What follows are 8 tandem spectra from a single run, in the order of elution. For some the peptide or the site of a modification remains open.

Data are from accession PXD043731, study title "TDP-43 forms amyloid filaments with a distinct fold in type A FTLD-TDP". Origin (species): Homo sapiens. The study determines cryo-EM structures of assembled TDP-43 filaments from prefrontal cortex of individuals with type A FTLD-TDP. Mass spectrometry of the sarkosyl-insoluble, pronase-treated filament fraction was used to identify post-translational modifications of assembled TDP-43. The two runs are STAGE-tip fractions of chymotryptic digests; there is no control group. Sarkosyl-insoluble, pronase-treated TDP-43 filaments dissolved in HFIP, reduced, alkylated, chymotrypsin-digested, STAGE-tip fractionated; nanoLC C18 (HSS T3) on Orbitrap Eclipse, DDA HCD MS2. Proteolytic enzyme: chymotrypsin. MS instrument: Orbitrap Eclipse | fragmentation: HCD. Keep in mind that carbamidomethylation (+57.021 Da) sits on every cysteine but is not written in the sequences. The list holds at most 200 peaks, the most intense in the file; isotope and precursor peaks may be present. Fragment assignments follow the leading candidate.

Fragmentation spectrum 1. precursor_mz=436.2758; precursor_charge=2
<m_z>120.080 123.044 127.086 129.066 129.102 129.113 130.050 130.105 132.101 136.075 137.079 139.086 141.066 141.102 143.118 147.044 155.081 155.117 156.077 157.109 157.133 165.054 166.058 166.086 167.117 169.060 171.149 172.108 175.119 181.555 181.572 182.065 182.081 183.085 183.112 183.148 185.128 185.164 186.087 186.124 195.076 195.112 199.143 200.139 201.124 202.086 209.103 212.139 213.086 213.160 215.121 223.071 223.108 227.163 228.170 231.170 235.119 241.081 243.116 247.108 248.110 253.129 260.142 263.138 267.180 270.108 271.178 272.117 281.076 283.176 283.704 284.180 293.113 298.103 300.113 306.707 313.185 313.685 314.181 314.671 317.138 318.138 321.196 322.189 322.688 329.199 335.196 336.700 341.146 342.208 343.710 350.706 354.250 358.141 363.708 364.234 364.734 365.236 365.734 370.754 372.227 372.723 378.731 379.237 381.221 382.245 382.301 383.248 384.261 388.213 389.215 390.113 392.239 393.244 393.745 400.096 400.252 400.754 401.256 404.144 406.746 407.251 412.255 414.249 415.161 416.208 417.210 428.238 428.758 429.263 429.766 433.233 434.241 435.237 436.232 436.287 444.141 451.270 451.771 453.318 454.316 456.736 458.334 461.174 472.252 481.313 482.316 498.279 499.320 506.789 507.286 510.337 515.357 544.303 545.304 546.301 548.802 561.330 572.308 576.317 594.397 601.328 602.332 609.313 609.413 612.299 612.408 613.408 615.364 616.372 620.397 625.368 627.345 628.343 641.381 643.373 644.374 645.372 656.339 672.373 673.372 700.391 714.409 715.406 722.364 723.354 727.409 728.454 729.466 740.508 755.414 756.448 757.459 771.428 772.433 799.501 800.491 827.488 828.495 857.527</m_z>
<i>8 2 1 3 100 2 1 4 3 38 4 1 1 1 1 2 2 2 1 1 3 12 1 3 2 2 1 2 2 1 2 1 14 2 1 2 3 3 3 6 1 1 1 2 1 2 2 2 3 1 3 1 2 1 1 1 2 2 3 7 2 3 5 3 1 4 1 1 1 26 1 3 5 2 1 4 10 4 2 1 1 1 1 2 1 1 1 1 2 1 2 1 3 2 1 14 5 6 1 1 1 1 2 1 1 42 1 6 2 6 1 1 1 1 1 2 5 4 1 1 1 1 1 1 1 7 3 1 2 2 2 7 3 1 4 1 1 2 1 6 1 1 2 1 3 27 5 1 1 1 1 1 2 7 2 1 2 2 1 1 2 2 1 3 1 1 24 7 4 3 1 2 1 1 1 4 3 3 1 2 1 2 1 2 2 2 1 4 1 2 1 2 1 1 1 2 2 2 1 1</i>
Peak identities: 132.101 = y1, 231.170 = y2, 458.334 = y4, 515.357 = y5, 612.408 = y6, 306.707 = y6^2+, 740.508 = y7, 370.754 = y7^2+, 260.142 = b2, 641.381 = b6, 321.196 = b6^2+, 213.160 = y2-H2O, 243.116 = b2-NH3, 329.199 = a3, 613.408 = y6 isotope
Best match: MKPGKVVL - 0.90
Mass error: +1.1 ppm; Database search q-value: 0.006; Source protein: Large ribosomal subunit protein eL27 (RPL27, P61353); Location: 5-12; Neutral mass: 870.537 Da

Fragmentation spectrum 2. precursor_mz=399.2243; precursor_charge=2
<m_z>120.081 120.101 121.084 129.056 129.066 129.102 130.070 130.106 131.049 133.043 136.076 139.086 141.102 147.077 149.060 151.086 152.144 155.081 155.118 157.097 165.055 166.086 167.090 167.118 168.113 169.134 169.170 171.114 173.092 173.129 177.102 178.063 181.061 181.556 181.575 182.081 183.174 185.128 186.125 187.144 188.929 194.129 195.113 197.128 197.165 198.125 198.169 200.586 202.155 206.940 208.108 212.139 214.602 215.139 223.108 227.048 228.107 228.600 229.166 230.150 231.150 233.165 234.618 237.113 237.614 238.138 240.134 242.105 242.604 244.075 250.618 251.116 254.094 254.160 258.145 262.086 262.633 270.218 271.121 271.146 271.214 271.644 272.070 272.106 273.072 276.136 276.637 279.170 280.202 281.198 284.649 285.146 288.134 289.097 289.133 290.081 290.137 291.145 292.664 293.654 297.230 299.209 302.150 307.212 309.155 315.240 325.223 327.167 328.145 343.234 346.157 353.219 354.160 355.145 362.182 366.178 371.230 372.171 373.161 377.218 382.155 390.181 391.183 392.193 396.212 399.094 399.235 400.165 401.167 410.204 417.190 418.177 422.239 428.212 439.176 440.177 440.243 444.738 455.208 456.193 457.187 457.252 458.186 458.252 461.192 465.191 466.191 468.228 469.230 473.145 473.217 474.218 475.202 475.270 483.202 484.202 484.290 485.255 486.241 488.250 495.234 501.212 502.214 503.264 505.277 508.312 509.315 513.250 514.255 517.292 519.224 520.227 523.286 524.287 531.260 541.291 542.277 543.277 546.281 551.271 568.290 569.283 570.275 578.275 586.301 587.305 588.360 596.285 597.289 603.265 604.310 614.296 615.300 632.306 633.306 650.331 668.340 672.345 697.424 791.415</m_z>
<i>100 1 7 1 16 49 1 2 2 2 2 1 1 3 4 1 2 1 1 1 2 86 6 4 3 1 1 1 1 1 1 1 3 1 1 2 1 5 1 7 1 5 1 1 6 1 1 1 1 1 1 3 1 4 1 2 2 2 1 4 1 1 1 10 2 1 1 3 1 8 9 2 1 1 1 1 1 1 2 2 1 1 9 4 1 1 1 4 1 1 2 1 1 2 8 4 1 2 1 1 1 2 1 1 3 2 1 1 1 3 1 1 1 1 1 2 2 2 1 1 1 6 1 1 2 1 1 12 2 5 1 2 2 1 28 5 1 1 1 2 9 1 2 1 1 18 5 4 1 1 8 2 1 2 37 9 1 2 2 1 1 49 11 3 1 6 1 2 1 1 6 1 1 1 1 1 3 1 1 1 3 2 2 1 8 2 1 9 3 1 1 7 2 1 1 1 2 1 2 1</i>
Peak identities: 182.081 = y1, 230.150 = b2, 343.234 = b3, 212.139 = b2-H2O, 325.223 = b3-H2O, 202.155 = a2, 315.240 = a3, 136.076 = immonium Y
Best match: KTITTAY - 0.55
Neutral mass: 796.434 Da

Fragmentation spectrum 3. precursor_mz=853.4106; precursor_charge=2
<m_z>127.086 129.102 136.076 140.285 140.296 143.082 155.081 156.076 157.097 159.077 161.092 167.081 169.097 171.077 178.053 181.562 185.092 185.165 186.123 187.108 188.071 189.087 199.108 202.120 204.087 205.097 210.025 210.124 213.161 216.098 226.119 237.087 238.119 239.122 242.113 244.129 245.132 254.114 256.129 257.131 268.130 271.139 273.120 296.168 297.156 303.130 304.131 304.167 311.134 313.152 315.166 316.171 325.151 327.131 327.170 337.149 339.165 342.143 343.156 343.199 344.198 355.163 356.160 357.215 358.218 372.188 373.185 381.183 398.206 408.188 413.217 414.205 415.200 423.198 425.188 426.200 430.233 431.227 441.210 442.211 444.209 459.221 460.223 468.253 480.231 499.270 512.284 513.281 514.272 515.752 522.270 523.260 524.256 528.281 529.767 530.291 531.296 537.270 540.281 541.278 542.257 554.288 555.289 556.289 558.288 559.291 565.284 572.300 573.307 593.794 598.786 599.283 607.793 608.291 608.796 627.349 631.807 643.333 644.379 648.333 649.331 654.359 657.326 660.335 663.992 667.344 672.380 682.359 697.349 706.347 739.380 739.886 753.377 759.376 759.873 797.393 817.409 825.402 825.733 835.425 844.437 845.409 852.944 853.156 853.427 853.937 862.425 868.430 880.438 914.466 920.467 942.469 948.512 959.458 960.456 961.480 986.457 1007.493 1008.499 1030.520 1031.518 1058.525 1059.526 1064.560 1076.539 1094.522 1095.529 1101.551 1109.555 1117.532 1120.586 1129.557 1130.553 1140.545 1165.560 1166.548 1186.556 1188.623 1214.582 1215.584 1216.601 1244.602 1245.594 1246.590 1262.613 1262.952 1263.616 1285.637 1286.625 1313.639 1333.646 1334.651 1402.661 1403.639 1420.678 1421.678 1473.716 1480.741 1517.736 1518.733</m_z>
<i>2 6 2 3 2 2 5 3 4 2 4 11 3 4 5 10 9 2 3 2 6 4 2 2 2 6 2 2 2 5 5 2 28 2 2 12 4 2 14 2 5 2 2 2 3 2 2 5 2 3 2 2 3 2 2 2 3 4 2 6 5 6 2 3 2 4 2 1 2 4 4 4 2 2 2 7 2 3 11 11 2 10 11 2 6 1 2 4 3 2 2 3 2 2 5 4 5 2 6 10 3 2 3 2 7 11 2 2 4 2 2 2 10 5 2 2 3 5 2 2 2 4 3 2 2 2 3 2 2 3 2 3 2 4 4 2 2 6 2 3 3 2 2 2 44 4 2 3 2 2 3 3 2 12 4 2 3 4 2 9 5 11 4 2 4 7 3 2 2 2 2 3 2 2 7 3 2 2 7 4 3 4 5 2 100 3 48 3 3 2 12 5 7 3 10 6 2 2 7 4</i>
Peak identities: 205.097 = y1, 304.167 = y2, 920.467 = y8, 1007.493 = y9, 1094.522 = y10, 1165.560 = y11, 1262.613 = y12, 631.807 = y12^2+, 1333.646 = y13, 1420.678 = y14, 1517.736 = y15, 759.376 = y15^2+, 189.087 = b2, 444.209 = b5, 942.469 = b10, 522.270 = b11^2+, 1402.661 = b15, 1244.602 = y12-H2O, 1245.594 = y12-NH3, 1403.639 = y14-NH3, 171.077 = b2-H2O, 268.130 = b3-H2O, 355.163 = b4-H2O, 426.200 = b5-H2O, 523.260 = b6-H2O, 1214.582 = b13-NH3, 607.793 = b13-NH3^2+, 161.092 = a2, 914.466 = a10, 238.119 = internal PSA-H2O, 256.129 = internal PSA, 271.139 = internal GNV, 273.120 = internal TGN, 372.188 = internal TGNV, 239.122 = internal PSA-H2O isotope, 257.131 = internal PSA isotope, 608.291 = b13-NH3^2+ isotope, 608.796 = b13-NH3^2+ 2nd isotope, 759.873 = y15^2+ isotope, 1008.499 = y9 isotope, 1095.529 = y10 isotope, 1215.584 = b13-NH3 isotope, 1246.590 = y12-NH3 isotope, 1263.616 = y12 isotope, 1334.651 = y13 isotope, 1421.678 = y14 isotope, 1518.733 = y15 isotope
Best match: TSPSAPASSRTSTGNVW - 0.99
Mass error: -0.0 ppm; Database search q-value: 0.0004; Source protein: Liprin-alpha-3 (PPFIA3, O75145); Location: 905-921; Neutral mass: 1704.807 Da

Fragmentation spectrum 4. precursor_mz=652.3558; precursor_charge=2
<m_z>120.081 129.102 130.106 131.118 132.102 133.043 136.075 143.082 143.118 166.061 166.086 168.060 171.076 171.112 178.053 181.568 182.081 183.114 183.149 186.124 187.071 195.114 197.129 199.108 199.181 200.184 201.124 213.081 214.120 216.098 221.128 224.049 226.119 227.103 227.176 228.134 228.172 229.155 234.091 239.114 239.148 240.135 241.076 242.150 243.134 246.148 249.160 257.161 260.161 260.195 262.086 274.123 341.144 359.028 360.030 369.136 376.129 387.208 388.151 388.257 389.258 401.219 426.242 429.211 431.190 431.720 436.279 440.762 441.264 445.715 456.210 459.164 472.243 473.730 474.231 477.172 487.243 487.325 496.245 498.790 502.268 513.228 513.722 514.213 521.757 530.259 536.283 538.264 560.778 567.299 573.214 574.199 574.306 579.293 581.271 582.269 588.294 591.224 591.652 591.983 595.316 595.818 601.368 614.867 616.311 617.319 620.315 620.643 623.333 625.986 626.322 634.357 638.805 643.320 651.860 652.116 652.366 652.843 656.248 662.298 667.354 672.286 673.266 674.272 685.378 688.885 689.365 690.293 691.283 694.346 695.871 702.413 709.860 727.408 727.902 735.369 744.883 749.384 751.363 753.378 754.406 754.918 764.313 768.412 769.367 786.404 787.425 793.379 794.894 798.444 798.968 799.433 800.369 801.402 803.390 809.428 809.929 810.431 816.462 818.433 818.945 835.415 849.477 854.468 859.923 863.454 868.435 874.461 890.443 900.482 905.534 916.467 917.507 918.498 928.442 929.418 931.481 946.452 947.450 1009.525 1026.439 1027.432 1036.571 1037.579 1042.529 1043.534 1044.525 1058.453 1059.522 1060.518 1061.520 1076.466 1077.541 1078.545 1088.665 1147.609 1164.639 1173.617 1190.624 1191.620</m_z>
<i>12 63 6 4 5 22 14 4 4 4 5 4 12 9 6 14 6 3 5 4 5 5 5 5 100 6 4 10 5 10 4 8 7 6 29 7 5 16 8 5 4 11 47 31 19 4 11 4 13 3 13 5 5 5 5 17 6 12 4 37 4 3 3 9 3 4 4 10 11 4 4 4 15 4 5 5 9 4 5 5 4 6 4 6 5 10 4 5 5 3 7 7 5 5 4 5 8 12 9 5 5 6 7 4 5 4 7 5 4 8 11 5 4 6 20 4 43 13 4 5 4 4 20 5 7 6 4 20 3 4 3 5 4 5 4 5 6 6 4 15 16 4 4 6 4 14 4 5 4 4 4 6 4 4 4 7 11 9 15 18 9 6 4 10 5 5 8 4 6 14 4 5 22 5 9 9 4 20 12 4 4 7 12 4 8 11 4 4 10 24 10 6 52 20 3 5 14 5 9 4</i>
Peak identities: 132.102 = y1, 260.161 = y2, 388.257 = y3, 487.325 = y4, 601.368 = y5, 702.413 = y6, 816.462 = y7, 917.507 = y8, 1077.541 = y9, 1190.624 = y10, 595.818 = y10^2+, 227.176 = b2, 387.208 = b3, 916.467 = b8, 242.150 = y2-H2O, 243.134 = y2-NH3, 798.444 = y7-H2O, 799.433 = y7-NH3, 900.482 = y8-NH3, 1059.522 = y9-H2O, 1060.518 = y9-NH3, 800.369 = b7-NH3, 199.181 = a2, 376.129 = internal CTN, 429.211 = internal NTNV, 431.190 = internal TNTN, 133.043 = immonium C(cam), 200.184 = a2 isotope, 389.258 = y3 isotope, 1061.520 = y9-NH3 isotope, 1078.545 = y9 isotope, 1191.620 = y10 isotope
Best match: IICTNTNVKQL - 0.99
Mass error: +0.4 ppm; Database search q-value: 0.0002; Source protein: Aryl hydrocarbon receptor nuclear translocator 2 (ARNT2, Q9HBZ2); Location: 431-441; Neutral mass: 1302.697 Da

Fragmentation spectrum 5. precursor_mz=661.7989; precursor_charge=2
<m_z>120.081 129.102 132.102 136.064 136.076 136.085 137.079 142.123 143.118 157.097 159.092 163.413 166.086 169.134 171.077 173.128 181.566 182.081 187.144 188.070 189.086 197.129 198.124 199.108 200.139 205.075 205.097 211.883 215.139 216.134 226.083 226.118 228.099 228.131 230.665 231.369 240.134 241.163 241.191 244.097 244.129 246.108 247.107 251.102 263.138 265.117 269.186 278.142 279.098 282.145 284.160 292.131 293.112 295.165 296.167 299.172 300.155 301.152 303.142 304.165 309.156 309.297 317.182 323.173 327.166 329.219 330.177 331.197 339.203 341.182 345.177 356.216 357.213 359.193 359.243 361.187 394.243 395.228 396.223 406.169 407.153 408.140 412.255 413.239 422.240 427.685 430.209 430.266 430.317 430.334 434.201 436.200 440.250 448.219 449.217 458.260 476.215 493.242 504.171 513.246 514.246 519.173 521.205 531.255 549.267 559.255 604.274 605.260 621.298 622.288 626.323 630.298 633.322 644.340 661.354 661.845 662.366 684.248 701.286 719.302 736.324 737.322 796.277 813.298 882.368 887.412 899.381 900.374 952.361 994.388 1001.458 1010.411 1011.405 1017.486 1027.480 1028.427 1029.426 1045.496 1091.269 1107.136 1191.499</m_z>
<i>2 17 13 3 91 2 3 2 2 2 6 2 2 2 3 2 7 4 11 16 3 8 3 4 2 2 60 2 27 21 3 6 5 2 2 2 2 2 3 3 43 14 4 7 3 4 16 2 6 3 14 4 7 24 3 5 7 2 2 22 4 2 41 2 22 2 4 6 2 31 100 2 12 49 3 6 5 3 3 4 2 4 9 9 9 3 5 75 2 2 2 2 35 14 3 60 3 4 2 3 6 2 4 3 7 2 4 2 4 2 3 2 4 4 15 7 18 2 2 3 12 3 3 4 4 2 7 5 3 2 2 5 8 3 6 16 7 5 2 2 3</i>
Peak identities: 132.102 = y1, 295.165 = y2, 216.134 = b2, 330.177 = b3, 493.242 = b4, 621.298 = b5, 736.324 = b6, 899.381 = b7, 1028.427 = b8, 1191.499 = b9, 198.124 = b2-H2O, 199.108 = b2-NH3, 476.215 = b4-NH3, 604.274 = b5-NH3, 719.302 = b6-NH3, 882.368 = b7-NH3, 1011.405 = b8-NH3, 136.076 = immonium Y, 137.079 = immonium Y isotope, 296.167 = y2 isotope, 737.322 = b6 isotope, 1029.426 = b8 isotope
Best match: SKNYQDYEYL - 0.99
Mass error: +0.5 ppm; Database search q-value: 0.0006; Source protein: Myelin proteolipid protein (PLP1, P60201); Location: 52-61; Neutral mass: 1321.583 Da

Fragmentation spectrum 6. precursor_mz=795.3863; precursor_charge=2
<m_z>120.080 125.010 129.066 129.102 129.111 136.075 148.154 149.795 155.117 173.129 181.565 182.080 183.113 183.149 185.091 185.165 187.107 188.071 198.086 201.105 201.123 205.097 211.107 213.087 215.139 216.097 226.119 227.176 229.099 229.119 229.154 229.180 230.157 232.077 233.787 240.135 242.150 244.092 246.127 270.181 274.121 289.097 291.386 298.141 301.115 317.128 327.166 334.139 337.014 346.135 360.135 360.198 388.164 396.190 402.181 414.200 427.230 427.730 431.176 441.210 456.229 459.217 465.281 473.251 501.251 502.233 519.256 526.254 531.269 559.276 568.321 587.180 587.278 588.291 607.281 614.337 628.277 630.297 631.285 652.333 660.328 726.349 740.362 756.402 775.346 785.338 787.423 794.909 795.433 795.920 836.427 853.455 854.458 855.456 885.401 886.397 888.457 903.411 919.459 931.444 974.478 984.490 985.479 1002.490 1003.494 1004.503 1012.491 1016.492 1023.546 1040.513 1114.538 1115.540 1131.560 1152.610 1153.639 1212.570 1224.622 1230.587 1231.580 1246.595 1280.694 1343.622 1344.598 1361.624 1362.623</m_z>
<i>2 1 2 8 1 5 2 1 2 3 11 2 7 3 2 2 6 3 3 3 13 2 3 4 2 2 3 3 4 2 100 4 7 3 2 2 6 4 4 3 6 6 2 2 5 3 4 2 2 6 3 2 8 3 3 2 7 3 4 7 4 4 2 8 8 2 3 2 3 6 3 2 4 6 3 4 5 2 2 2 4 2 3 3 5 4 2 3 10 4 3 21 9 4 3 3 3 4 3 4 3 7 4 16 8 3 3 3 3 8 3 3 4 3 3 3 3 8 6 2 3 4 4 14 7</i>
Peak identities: 229.154 = y2, 360.198 = y3, 588.291 = y5, 787.423 = y7, 888.457 = y8, 1131.560 = y10, 346.135 = b4, 459.217 = b5, 587.278 = b6, 931.444 = b9, 1002.490 = b10, 1230.587 = b12, 1361.624 = b13, 985.479 = y9-H2O, 1114.538 = y10-NH3, 441.210 = b5-H2O, 785.338 = b8-H2O, 984.490 = b10-H2O, 1212.570 = b12-H2O, 607.281 = b12-NH3^2+, 1343.622 = b13-H2O, 1344.598 = b13-NH3, 230.157 = y2 isotope, 1003.494 = b10 isotope, 1004.503 = b10 2nd isotope, 1115.540 = y10-NH3 isotope, 1362.623 = b13 isotope
Best match: SGNSLQDTKAPMMPL - 0.99
Mass error: -0.5 ppm; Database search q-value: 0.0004; Source protein: Phagosome assembly factor 1 (PHAF1, Q9BSU1); Location: 175-189; Neutral mass: 1588.758 Da

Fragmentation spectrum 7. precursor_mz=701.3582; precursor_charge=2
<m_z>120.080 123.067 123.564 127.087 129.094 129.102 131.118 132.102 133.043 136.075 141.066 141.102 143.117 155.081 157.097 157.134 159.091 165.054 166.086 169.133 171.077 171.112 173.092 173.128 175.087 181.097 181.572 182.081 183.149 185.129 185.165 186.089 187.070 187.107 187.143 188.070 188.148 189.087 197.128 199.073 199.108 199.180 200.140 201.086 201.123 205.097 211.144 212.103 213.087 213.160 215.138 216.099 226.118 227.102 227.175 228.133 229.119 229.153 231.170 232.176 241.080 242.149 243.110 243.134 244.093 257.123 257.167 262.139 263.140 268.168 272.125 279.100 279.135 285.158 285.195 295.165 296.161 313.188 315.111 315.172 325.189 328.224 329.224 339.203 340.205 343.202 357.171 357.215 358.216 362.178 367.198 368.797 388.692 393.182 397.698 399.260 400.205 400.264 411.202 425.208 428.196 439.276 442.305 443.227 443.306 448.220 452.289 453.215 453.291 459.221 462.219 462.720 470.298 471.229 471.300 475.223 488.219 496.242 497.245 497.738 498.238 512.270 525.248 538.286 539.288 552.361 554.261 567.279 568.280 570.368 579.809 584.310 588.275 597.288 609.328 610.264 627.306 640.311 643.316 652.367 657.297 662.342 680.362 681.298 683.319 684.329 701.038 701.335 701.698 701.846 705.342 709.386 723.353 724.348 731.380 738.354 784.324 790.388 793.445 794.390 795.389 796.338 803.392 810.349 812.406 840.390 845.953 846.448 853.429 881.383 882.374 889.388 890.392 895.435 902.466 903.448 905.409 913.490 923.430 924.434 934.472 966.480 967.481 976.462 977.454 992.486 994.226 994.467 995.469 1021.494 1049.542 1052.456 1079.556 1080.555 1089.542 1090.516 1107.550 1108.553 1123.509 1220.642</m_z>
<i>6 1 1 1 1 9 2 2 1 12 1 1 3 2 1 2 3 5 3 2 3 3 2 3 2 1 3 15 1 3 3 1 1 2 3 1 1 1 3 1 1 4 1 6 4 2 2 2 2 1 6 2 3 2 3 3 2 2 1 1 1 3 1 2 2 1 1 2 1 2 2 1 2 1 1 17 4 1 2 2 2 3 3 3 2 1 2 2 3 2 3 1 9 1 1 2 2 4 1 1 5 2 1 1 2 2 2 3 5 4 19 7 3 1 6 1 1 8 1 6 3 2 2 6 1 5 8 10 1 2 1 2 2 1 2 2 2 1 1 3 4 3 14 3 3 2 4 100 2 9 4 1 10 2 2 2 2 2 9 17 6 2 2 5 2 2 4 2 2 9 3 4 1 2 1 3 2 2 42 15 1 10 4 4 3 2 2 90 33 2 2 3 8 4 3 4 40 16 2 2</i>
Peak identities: 182.081 = y1, 295.165 = y2, 211.144 = b2, 268.168 = b3, 428.196 = b4, 525.248 = b5, 723.353 = b7, 794.390 = b8, 923.430 = b9, 994.467 = b10, 1107.550 = b11, 1220.642 = b12, 705.342 = b7-H2O, 976.462 = b10-H2O, 1089.542 = b11-H2O, 183.149 = a2, 400.205 = a4, 895.435 = a9, 1079.556 = a11, 127.087 = internal PG-CO, 155.081 = internal PG, 157.134 = internal AL-CO, 171.112 = internal PT-CO, 173.092 = internal TA, 181.097 = internal PT-H2O, 185.129 = internal AL, 199.108 = internal PT, 199.180 = internal LL-CO, 201.086 = internal AE, 227.175 = internal LL, 272.125 = internal AEA, 296.161 = internal PPT, 315.111 = internal PGC, 367.198 = internal PPTA, 496.242 = internal PPTAE, 567.279 = internal PPTAEA, 610.264 = internal PGCPPT, 133.043 = immonium C(cam), 136.075 = immonium Y, 497.245 = internal PPTAE isotope, 568.280 = internal PPTAEA isotope, 795.389 = b8 isotope, 924.434 = b9 isotope, 995.469 = b10 isotope, 1080.555 = a11 isotope, 1108.553 = b11 isotope
Best match: IPGCPPTAEALLY - 0.98
Mass error: +0.6 ppm; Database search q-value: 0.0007; Source protein: NADH dehydrogenase [ubiquinone] iron-sulfur protein 7, mitochondrial (NDUFS7, O75251); Location: 180-192; Neutral mass: 1400.702 Da

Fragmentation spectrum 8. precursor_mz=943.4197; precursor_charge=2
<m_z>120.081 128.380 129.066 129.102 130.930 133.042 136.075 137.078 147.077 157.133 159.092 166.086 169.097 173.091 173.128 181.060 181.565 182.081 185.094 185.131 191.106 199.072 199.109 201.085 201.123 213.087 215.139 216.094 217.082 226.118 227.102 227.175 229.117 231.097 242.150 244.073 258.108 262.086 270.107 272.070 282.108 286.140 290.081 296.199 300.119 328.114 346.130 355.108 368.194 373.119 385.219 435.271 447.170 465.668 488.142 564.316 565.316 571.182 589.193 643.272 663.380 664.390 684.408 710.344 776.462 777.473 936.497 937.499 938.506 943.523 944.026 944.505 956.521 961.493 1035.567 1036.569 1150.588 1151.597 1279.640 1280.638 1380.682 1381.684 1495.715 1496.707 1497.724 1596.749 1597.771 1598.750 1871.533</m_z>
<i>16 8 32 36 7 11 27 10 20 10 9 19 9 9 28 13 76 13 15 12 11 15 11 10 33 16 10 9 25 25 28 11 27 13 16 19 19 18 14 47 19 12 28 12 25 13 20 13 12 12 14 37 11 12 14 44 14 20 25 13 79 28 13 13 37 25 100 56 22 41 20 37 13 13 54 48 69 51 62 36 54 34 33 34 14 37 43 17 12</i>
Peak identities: 166.086 = y1, 435.271 = y3, 564.316 = y4, 663.380 = y5, 776.462 = y6, 936.497 = y7, 1035.567 = y8, 1150.588 = y9, 1279.640 = y10, 1380.682 = y11, 1495.715 = y12, 1596.749 = y13, 290.081 = b2, 272.070 = b2-H2O, 373.119 = b3-H2O, 488.142 = b4-H2O, 589.193 = b5-H2O, 262.086 = a2, 199.072 = internal TD-H2O, 201.123 = internal VE-CO, 213.087 = internal TE-H2O, 217.082 = internal TD, 229.117 = internal VE, 231.097 = internal TE, 385.219 = internal VER, 447.170 = internal TDTE, 120.081 = immonium F, 133.042 = immonium C(cam), 565.316 = y4 isotope, 664.390 = y5 isotope, 937.499 = y7 isotope, 938.506 = y7 2nd isotope, 1036.569 = y8 isotope, 1151.597 = y9 isotope, 1280.638 = y10 isotope, 1381.684 = y11 isotope, 1496.707 = y12 isotope
Best match: ECTDTEDVCIVERLF - 0.99
Mass error: +0.8 ppm; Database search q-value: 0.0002; Source protein: WD repeat domain phosphoinositide-interacting protein 2 (WIPI2, Q9Y4P8); Location: 69-83; Neutral mass: 1884.825 Da